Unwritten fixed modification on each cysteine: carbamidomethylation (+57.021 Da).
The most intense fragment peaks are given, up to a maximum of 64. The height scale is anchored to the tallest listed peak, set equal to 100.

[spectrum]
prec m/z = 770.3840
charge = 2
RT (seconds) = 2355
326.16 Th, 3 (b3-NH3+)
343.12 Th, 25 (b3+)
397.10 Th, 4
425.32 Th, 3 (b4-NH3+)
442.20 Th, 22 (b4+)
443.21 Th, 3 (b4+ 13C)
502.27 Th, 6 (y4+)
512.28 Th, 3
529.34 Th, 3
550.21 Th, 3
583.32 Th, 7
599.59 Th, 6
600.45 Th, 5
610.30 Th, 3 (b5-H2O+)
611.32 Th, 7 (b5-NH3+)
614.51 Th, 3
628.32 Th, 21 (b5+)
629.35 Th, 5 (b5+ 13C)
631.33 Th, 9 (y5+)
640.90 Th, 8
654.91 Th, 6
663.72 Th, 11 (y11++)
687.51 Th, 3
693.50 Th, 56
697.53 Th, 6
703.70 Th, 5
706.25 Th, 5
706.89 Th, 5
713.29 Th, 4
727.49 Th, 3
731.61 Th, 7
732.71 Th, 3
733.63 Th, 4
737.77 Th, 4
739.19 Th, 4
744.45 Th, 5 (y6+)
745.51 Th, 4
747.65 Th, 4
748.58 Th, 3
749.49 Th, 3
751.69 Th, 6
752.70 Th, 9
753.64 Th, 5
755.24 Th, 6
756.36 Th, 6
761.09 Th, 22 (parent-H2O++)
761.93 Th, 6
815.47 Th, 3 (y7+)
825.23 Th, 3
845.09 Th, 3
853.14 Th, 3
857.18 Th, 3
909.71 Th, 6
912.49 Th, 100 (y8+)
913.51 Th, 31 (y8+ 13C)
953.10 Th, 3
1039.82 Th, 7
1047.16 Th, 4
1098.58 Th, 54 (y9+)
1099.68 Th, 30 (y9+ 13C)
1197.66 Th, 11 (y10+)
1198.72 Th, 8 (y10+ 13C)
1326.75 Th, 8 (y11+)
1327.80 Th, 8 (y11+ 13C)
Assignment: NVEVWPALESHMK
Estimated probability: 99%
Other contenders: none in contention
Molecular formula: C69H106N18O20S
Calculated mass: 1538.7551 Da
Precursor mass error: -1.1 ppm
Bonds covered: 8 of 12
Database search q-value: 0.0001
Source protein: Kinetoplast ribosomal PPR-repeat containing protein 3 (TB927.1.1160, Q4GZA2)
Location: 495-507
Protein's organism: Trypanosoma brucei
Residues the ladder does not order: N1-V2, S10-K13

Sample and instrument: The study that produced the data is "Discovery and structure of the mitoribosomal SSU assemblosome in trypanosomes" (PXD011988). The sample was prepared from Trypanosoma brucei brucei TREU927. The sample: strain: TREU927; material: affinity-purified mitoribosomal small subunit assembly intermediate. enzyme=trypsin. Acquisition instrument: LTQ Orbitrap Elite. Fragments were measured at unit resolution, so match them within 0.5 m/z.